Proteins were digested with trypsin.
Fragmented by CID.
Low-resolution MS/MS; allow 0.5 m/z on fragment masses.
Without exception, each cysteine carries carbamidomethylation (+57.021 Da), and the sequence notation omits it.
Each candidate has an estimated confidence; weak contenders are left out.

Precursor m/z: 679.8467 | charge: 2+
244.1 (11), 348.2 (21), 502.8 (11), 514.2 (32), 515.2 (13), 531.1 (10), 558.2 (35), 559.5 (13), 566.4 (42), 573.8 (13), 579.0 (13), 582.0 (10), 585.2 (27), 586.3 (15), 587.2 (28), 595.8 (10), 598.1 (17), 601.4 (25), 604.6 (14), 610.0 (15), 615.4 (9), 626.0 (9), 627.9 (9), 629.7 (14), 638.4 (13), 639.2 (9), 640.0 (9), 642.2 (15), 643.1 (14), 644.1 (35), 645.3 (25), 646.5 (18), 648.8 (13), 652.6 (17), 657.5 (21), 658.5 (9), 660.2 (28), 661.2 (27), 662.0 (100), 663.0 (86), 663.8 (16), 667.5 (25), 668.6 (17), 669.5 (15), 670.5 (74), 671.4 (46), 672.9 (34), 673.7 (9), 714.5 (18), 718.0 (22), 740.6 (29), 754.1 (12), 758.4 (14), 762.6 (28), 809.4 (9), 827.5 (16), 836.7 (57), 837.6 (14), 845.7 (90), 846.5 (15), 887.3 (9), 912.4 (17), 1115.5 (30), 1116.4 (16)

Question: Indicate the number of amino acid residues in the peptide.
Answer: Residues: 12.

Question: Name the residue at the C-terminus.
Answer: It is lysine (K).

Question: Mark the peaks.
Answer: 244.1 y2 +PK, 601.4 y5 +EDI, 714.5 y6 +I, 827.5 y7 +L, 579.0 y10^2 +EEA, 758.4 b7, 887.3 b8 +E, 1115.5 b10 +DI, 514.2 b5-H2O or y9^2, 670.5 parent-H2O^2, 1116.4 b10 M+1

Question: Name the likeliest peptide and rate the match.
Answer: AMEEALIEDIPK (confident, 99%)

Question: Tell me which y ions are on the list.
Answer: y2, y5, y6, y7 and y10.